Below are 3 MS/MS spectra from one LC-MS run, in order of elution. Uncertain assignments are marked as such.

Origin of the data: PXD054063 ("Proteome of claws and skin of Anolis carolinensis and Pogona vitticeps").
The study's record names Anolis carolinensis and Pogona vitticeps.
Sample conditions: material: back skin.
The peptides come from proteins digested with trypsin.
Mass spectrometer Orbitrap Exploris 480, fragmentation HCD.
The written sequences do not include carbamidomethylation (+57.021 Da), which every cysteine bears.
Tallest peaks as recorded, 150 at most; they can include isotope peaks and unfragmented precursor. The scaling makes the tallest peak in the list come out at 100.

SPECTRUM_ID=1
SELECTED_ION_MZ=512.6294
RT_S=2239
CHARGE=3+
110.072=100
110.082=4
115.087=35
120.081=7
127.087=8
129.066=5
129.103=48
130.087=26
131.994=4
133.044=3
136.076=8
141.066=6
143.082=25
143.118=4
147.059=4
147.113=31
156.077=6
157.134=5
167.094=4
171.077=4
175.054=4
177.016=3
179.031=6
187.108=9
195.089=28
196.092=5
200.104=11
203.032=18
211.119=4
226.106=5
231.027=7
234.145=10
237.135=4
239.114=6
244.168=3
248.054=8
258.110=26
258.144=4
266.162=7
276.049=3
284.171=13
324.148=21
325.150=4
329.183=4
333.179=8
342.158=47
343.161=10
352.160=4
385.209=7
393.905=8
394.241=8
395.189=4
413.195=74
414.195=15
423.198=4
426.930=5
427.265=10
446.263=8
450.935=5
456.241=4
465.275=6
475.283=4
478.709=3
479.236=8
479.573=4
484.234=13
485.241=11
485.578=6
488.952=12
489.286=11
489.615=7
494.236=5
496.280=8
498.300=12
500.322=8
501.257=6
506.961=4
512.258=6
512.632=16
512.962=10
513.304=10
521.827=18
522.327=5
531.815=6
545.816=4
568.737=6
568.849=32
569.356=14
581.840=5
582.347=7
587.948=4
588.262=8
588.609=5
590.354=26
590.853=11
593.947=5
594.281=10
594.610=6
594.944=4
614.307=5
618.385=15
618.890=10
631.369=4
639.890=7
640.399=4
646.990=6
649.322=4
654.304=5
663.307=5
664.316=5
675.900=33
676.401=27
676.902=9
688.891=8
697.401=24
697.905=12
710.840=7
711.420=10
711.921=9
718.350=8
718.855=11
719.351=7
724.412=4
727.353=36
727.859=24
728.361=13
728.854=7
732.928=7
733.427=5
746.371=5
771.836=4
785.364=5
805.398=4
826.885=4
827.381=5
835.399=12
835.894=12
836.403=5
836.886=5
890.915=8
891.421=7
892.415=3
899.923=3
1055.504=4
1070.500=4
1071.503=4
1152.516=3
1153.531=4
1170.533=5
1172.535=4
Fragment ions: [(110.072, "imm. H"), (129.103, "y(1)-H2O"), (115.087, "a(2)"), (147.113, "y(1)"), (130.087, "y(1)-NH3"), (590.354, "y(10)^2+"), (258.110, "b(3)"), (143.082, "b(2)"), (697.401, "y(12)^2+"), (521.827, "y(9)^2+"), (512.632, "precursor^3+"), (697.905, "y(12)^2+ M+1"), (488.952, "y(13)^3+"), (590.853, "y(10)^2+ M+1"), (489.286, "y(13)^3+ M+1"), (512.962, "precursor^3+ M+1"), (688.891, "y(12)-NH3^2+"), (496.280, "b(9)^2+"), (446.263, "y(4)"), (333.179, "y(3)"), (732.928, "y(13)^2+"), (639.890, "y(11)^2+"), (494.236, "b(5)"), (733.427, "y(13)^2+ M+1"), (581.840, "y(10)-NH3^2+"), (522.327, "y(9)^2+ M+1"), (426.930, "y(11)^3+"), (724.412, "y(13)-NH3^2+"), (545.816, "b(10)^2+"), (631.369, "y(11)-NH3^2+"), (258.144, "y(2)-H2O"), (423.198, "int ADVH"), (167.094, "y(3)^2+")]
Top hit: AADVHAVRK(+43.01)VLGEK
Confidence in the match: 75%
Could also be: anything else [25%]

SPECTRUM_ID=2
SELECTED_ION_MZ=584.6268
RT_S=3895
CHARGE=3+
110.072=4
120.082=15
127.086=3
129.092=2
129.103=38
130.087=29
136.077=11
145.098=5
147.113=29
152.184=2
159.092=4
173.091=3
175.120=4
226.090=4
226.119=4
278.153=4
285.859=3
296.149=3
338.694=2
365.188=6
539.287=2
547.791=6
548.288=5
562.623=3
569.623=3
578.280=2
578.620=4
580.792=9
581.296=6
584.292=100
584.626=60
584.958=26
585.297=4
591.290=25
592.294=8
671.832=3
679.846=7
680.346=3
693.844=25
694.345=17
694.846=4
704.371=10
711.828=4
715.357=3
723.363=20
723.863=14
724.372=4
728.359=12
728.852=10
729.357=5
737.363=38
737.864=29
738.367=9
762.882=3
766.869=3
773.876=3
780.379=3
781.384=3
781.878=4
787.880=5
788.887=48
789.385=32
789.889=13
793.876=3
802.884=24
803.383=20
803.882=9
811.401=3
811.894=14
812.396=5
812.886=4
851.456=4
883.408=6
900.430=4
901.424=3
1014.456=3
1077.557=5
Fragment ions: [(584.292, "precursor^3+"), (584.626, "precursor^3+ M+1"), (129.103, "y(1)-H2O"), (737.363, "b(12)^2+"), (147.113, "y(1)"), (737.864, "b(12)^2+ M+1"), (130.087, "y(1)-NH3"), (584.958, "precursor^3+ M+2"), (693.844, "b(11)^2+"), (591.290, "b(5)"), (802.884, "b(13)^2+"), (803.383, "b(13)^2+ M+1"), (694.345, "b(11)^2+ M+1"), (120.082, "imm. F"), (728.359, "b(12)-H2O^2+"), (136.077, "imm. Y"), (728.852, "b(12)-NH3^2+"), (704.371, "b(6)"), (738.367, "b(12)^2+ M+2"), (803.882, "b(13)^2+ M+2"), (580.792, "y(9)^2+"), (592.294, "b(5) M+1"), (581.296, "y(9)^2+ M+1"), (547.791, "b(9)^2+"), (365.188, "y(3)"), (883.408, "y(7)-NH3"), (145.098, "a(2)"), (1077.557, "b(9)-NH3"), (729.357, "b(12)-NH3^2+ M+1"), (548.288, "b(9)^2+ M+1"), (278.153, "y(2)"), (900.430, "y(7)"), (578.620, "precursor-NH3^3+"), (694.846, "b(11)^2+ M+2"), (585.297, "precursor^3+ M+3"), (851.456, "b(7)"), (711.828, "y(11)^2+"), (793.876, "b(13)-H2O^2+"), (781.384, "y(12)-NH3^2+"), (296.149, "b(5)^2+"), (173.091, "b(2)"), (539.287, "b(9)-NH3^2+"), (578.280, "precursor-H2O^3+")]
Top hit: TARFDIFSRYESMK with an M+1 precursor
Confidence in the match: 99%
Could also be: nothing close
Bonds covered: 9 of 13
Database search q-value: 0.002
Protein: Titin (TTN, A0ABM5EUM0)

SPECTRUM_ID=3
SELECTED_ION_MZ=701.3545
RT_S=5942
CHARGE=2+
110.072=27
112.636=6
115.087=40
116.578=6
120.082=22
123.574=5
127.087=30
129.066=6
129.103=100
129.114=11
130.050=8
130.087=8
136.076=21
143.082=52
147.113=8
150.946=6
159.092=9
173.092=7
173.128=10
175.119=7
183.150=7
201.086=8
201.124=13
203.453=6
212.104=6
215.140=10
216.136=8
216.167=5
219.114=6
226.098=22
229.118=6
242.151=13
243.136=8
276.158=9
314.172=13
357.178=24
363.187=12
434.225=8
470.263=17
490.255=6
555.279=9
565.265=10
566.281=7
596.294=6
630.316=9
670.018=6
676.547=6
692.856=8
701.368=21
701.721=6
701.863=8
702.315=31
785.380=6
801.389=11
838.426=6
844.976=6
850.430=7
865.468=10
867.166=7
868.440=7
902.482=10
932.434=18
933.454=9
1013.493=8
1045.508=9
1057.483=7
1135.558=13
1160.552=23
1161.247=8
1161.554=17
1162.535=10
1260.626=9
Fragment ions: [(143.082, "b(1)"), (115.087, "a(1)"), (110.072, "imm. H"), (357.178, "b(3)"), (1160.552, "y(10)"), (932.434, "y(8)"), (1161.554, "y(10) M+1"), (470.263, "b(4)"), (242.151, "b(2)"), (363.187, "y(3)"), (801.389, "y(7)"), (565.265, "y(5)"), (276.158, "y(2)"), (630.316, "y(11)^2+"), (1045.508, "y(9)"), (434.225, "y(4)"), (130.050, "y(1)-H2O")]
Top hit: (+43.01)-VVDLMVHMASKE
Confidence in the match: 90%
Could also be: nothing close
Error: +10.9 ppm
Bonds covered: 9 of 11
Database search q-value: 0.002
Protein: Glyceraldehyde-3-phosphate dehydrogenase (GAPDH, A0A6J0UNX2)